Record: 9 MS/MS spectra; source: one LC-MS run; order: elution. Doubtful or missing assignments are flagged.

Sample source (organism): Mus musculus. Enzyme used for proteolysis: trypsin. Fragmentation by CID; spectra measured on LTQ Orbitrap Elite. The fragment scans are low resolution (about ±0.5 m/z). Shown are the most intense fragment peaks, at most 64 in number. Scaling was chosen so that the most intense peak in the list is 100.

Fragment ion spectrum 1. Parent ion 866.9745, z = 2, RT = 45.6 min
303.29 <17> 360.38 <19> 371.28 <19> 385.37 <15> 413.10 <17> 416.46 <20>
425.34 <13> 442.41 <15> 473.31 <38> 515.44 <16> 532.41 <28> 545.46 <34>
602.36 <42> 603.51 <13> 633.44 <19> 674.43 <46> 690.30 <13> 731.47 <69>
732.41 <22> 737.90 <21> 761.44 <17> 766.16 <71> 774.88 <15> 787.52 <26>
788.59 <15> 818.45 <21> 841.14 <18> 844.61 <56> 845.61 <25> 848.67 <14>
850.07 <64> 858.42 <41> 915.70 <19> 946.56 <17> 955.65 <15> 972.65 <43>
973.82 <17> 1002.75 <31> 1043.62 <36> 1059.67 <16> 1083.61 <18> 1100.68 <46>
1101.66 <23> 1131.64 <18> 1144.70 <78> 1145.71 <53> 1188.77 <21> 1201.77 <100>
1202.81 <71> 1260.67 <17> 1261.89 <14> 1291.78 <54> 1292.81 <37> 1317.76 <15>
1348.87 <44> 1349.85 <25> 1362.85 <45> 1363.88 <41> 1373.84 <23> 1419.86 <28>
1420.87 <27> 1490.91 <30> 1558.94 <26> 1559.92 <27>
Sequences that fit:
- GKQAFTQQIEELK(cam)R (0.55)
- (cam)-GKQAFTQQIEELKR (0.10)
- GK(cam)QAFTQQIEELKR (0.05)
Localization is not certain.
Precursor neutral mass: 1731.934 Da
Interpreted peaks for the leading candidate: 360.38 y_2, 385.37 b_4, 473.31 y_3, 515.44 b_5-NH3, 532.41 b_5, 602.36 y_4, 603.51 y_4 13C, 633.44 b_6, 731.47 y_5, 732.41 y_5 13C, 761.44 b_7, 844.61 y_6, 845.61 y_6 13C, 858.42 precursor-H2O(2+), 955.65 y_7-NH3, 972.65 y_7, 973.82 y_7 13C, 1002.75 b_9, 1100.68 y_8, 1101.66 y_8 13C, 1131.64 b_10, 1201.77 y_9, 1202.81 y_9 13C, 1260.67 b_11, 1348.87 y_10, 1349.85 y_10 13C, 1373.84 b_12, 1419.86 y_11, 1420.87 y_11 13C, 1558.94 b_13, 1559.92 b_13 13C

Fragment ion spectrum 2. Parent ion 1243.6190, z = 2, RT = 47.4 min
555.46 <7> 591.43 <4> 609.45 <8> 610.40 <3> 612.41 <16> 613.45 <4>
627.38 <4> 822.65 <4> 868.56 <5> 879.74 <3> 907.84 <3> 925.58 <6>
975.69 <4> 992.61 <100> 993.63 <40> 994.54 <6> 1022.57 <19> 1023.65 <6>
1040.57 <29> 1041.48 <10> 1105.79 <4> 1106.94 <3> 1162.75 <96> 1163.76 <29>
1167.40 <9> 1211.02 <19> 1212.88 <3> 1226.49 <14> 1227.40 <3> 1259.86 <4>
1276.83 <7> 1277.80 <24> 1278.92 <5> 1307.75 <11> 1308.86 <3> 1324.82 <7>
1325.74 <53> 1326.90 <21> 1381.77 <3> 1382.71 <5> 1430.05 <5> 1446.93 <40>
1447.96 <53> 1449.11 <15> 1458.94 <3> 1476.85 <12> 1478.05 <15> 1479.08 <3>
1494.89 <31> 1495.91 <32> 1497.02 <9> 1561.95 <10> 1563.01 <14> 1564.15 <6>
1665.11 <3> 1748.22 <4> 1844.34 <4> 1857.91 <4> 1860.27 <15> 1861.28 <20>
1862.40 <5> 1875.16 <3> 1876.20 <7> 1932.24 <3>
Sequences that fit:
- GPP(ox)GSAGSP(ox)GKDGLNGLP(ox)GPIGPP(ox)GP(ox)R (0.25)
- GPP(ox)GSAGSP(ox)GKDGLNGLP(ox)GPIGP(ox)P(ox)GPR (0.10)
Localization is not certain.
Precursor neutral mass: 2485.223 Da
Interpreted peaks for the leading candidate: 555.46 y_5, 609.45 b_8-H2O, 612.41 y_6, 613.45 y_6 13C, 627.38 b_8, 822.65 y_8, 879.74 y_9, 925.58 b_11, 975.69 y_10-NH3, 992.61 y_10, 993.63 y_10 13C, 1022.57 b_12-H2O, 1040.57 b_12, 1041.48 b_12 13C, 1105.79 y_11, 1106.94 y_11 13C, 1162.75 y_12, 1163.76 y_12 13C, 1259.86 y_13-NH3, 1276.83 y_13, 1307.75 b_15-NH3, 1308.86 b_15-NH3 13C, 1324.82 b_15, 1381.77 b_16, 1446.93 y_15, 1476.85 b_17-H2O, 1494.89 b_17, 1495.91 b_17 13C, 1561.95 y_16, 1665.11 b_19, 1860.27 y_19, 1861.28 y_19 13C, 1875.16 b_21, 1932.24 b_22

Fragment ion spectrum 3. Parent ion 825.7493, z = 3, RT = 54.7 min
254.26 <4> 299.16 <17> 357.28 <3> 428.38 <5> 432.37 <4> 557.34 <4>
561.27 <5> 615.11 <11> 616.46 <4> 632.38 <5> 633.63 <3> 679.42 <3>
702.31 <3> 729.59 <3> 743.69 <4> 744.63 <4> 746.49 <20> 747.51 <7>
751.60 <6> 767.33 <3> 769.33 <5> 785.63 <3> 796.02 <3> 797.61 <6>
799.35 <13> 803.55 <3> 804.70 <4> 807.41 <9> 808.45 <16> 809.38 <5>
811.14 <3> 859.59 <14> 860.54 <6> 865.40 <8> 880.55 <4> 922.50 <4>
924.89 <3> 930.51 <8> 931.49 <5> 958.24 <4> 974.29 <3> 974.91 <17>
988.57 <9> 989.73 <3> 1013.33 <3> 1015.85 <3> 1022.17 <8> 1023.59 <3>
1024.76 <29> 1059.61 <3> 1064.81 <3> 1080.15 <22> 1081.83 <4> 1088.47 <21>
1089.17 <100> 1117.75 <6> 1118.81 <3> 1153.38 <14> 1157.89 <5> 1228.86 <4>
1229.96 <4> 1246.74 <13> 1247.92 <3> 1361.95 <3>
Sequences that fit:
- IK(cm)EVTERAEDEEEINAELTAK (0.40)
Precursor neutral mass: 2474.226 Da
Interpreted peaks: 432.37 y_4, 615.11 y_11-H2O(2+) or b_10(2+), 632.38 y_6, 744.63 b_12(2+), 746.49 y_7, 747.51 y_7 13C, 859.59 y_8, 860.54 y_8 13C, 865.40 b_14(2+), 922.50 b_15(2+), 958.24 b_16(2+), 974.91 y_17(2+), 988.57 y_9, 989.73 y_9 13C, 1088.47 y_19(2+), 1117.75 y_10, 1118.81 y_10 13C, 1246.74 y_11, 1247.92 y_11 13C

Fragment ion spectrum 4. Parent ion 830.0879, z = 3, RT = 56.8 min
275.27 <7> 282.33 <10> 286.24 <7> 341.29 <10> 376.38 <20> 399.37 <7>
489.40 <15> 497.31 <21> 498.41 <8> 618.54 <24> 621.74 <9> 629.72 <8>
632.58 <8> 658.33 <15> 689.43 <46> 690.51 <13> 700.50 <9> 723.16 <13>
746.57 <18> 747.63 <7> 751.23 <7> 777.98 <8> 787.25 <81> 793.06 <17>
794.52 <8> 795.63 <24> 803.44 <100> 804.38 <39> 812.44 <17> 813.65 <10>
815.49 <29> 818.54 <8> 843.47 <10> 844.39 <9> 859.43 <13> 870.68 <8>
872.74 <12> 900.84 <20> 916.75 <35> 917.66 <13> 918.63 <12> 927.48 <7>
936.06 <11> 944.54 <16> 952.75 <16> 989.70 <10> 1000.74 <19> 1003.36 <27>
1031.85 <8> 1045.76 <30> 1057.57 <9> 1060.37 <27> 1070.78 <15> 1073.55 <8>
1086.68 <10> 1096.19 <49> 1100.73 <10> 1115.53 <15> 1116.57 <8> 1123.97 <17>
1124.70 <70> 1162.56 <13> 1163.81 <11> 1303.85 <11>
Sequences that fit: no confident match
Precursor neutral mass: 2487.242 Da

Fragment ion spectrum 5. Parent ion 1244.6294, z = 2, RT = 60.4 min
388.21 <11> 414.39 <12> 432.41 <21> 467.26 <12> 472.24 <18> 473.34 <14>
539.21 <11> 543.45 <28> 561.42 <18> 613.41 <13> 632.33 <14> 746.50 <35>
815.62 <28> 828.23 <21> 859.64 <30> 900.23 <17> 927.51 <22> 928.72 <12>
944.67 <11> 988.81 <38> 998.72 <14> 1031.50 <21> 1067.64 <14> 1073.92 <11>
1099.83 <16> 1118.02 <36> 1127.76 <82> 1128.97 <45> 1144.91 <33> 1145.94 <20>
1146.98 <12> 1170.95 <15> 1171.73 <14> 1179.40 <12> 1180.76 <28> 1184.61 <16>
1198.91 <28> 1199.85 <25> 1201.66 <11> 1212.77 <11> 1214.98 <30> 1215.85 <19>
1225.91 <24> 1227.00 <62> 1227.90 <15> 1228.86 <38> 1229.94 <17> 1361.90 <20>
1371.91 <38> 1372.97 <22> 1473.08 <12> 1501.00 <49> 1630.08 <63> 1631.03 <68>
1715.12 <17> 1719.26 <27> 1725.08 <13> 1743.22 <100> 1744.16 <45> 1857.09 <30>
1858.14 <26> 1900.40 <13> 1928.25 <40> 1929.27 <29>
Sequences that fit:
- (cam)-IKELTERAEDEEEINAELTAK (0.55)
- IK(cam)ELTERAEDEEEINAELTAK (0.10)
Localization is not certain.
Precursor neutral mass: 2487.244 Da
Interpreted peaks for the leading candidate: 432.41 y_4, 561.42 y_5, 815.62 b_13(2+), 859.64 y_8 or y_15(2+), 988.81 y_9, 998.72 b_8, 1031.50 y_18(2+), 1099.83 a_9 or y_10-H2O, 1118.02 y_10, 1127.76 b_9, 1225.91 b_10-NH3, 1361.90 y_12, 1371.91 b_11, 1372.97 b_11 13C, 1473.08 a_12 or y_13-H2O, 1501.00 b_12, 1630.08 b_13, 1631.03 b_13 13C, 1715.12 a_14, 1725.08 b_14-H2O, 1743.22 b_14, 1744.16 b_14 13C, 1857.09 b_15, 1858.14 b_15 13C, 1928.25 b_16, 1929.27 b_16 13C

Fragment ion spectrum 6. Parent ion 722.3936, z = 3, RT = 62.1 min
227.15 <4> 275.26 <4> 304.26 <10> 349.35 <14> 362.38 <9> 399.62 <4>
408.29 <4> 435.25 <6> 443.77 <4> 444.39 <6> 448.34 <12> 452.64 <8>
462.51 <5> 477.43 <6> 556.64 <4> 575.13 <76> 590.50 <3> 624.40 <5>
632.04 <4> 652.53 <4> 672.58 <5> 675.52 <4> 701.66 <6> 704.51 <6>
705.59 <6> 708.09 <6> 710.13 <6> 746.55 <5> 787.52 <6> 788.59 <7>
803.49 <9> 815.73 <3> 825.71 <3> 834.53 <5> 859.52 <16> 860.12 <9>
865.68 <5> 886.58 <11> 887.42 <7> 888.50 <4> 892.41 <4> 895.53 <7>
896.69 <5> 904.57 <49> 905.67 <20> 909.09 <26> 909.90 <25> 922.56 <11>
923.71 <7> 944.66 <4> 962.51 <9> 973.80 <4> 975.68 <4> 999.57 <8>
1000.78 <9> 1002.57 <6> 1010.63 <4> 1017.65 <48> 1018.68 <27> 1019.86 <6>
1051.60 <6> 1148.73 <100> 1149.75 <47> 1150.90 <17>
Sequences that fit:
- (cam)-YKVLNASAIPEGQFIDSKK (0.60)
- YK(cam)VLNASAIPEGQFIDSKK (0.15)
Localization is not certain.
Precursor neutral mass: 2164.159 Da
Interpreted peaks for the leading candidate: 275.26 y_2, 349.35 b_2, 362.38 y_3, 448.34 b_3, 477.43 y_4, 575.13 y_10(2+), 590.50 y_5, 675.52 b_5, 746.55 b_6, 788.59 b_14(2+), 859.52 y_16(2+), 865.68 y_7, 886.58 b_8-H2O, 887.42 b_8-H2O 13C, 904.57 b_8, 905.67 b_8 13C, 909.09 y_17(2+), 922.56 y_8, 923.71 y_8 13C, 1017.65 b_9, 1018.68 b_9 13C, 1051.60 y_9, 1148.73 y_10, 1149.75 y_10 13C

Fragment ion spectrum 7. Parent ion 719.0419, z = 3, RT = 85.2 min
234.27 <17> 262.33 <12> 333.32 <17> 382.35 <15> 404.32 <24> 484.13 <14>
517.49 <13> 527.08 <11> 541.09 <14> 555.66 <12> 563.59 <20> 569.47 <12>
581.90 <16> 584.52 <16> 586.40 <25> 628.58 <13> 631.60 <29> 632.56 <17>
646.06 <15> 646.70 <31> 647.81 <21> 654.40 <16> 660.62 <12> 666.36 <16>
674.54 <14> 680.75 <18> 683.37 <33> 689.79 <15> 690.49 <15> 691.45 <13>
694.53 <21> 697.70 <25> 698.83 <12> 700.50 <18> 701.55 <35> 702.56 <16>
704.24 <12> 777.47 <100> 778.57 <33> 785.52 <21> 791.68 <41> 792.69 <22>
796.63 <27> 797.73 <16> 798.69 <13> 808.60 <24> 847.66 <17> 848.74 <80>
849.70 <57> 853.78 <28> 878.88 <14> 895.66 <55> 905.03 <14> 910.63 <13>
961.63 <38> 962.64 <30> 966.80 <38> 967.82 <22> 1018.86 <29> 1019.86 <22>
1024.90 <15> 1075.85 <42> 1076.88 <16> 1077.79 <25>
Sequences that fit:
- LNKDDPIGNINLAMEIAE(cam)K (0.40)
- LNKDDPIGNINLAMEIAEK(cam) (0.15)
- LNKDDPIGNINLAME(cam)IAEK (0.10)
Localization is not certain.
Precursor neutral mass: 2154.104 Da
Interpreted peaks for the leading candidate: 333.32 y_2, 404.32 y_3, 517.49 y_4, 541.09 b_10(2+), 569.47 b_5-NH3, 586.40 b_5, 628.58 y_5-H2O, 646.70 y_5, 654.40 b_12(2+), 680.75 y_12(2+), 683.37 b_6, 777.47 y_6, 778.57 y_6 13C, 785.52 y_14(2+), 796.63 b_7, 797.73 b_7 13C, 848.74 y_7, 853.78 b_8, 961.63 y_8, 962.64 y_8 13C, 1075.85 y_9, 1076.88 y_9 13C

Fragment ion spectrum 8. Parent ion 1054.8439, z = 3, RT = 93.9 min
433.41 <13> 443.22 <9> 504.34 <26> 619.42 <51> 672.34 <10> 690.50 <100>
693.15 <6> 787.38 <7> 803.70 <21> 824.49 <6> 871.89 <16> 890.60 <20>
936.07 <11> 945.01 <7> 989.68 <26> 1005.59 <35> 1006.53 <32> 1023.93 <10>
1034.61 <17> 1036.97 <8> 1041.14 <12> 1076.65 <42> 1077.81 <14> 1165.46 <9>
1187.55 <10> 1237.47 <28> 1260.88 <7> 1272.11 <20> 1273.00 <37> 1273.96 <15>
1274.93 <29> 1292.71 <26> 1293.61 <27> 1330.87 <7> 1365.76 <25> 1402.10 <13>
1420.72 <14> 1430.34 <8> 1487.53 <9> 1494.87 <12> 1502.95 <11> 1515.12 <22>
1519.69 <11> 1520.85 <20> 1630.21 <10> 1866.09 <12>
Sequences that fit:
- MVALMQEKNDLQLQVQSEADSLADAEER as its M+1 isotope (0.80)
- MVALMQEKN(deam)DLQLQVQSEADSLADAEER (0.05)
Precursor neutral mass: 3161.510 Da (M+1 peak)
Interpreted peaks for the leading candidate: 433.41 y_3, 504.34 y_4, 619.42 y_5, 672.34 y_6-H2O, 690.50 y_6, 787.38 y_21(3+), 803.70 y_7 or b_7, 871.89 b_15(2+), 890.60 y_8, 945.01 y_17(2+), 1005.59 y_9, 1034.61 b_18-H2O(2+), 1076.65 y_10, 1077.81 y_10 13C, 1187.55 y_11-H2O, 1272.11 b_23(2+), 1292.71 y_12, 1402.10 b_12, 1420.72 y_13, 1515.12 b_13, 1519.69 y_14

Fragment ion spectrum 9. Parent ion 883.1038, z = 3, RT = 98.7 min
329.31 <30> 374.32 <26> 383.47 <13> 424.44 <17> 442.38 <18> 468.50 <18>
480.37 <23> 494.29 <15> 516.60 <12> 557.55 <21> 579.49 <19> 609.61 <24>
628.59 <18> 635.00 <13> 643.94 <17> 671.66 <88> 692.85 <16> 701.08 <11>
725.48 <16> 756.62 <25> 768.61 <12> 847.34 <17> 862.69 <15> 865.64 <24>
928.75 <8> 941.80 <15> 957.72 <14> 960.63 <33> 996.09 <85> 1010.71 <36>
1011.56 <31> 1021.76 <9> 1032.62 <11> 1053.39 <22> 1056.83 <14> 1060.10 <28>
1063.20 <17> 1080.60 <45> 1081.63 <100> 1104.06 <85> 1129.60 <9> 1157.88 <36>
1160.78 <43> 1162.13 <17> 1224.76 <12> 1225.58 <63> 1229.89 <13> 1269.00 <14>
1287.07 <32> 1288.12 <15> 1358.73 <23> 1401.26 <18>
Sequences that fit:
- AKELWDTLYQLETDK(cam)FEFGEK (0.55)
- AKELWDTLYQLETDKFEFGE(cam)K (0.05)
- AKELWDTLYQLETD(cam)KFEFGEK (0.05)
- AKELWDTLYQLETDKFE(cam)FGEK (0.05)
Localization is not certain.
Precursor neutral mass: 2646.290 Da
Interpreted peaks for the leading candidate: 329.31 b_3, 424.44 b_4-H2O, 442.38 b_4, 480.37 y_4, 579.49 y_9(2+), 609.61 y_5, 628.59 b_5, 643.94 y_10(2+), 756.62 y_6, 941.80 y_7, 957.72 b_8, 1010.71 y_16(2+), 1056.83 y_8, 1157.88 y_9, 1224.76 y_19(2+), 1287.07 y_10, 1288.12 y_10 13C